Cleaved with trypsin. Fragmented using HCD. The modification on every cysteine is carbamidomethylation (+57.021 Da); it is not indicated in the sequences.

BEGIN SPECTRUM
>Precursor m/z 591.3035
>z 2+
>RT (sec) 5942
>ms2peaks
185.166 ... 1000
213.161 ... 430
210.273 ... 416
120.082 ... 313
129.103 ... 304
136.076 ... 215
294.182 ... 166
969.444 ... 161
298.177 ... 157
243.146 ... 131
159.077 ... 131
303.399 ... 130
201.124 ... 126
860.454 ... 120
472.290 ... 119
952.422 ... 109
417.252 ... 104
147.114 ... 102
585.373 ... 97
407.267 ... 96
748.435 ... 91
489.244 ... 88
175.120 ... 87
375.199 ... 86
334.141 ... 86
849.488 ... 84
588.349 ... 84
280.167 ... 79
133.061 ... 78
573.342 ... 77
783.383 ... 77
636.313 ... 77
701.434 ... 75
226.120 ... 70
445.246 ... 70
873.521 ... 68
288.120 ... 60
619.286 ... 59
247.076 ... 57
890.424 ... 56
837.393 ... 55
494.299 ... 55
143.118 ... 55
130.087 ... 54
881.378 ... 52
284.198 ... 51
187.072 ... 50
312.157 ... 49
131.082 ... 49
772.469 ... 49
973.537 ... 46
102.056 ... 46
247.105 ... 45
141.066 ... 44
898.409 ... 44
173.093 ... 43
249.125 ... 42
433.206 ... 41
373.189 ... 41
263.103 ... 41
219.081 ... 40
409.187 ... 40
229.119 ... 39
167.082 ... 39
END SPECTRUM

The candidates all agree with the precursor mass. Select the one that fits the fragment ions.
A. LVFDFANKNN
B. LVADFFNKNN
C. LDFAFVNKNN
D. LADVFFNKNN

Answer: B

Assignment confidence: 99%
Annotation: 120.08 = immonium F; 133.06 = y1; 185.17 = a2; 213.16 = b2; 247.11 = y2; 284.20 = b3; 334.14 = internal ADF; 375.20 = y3; 409.19 = internal FFN; 489.24 = y4; 619.29 = y5-NH3; 636.31 = y5; 783.38 = y6; 881.38 = y7-NH3; 898.41 = y7; 952.42 = y8-NH3; 969.44 = y8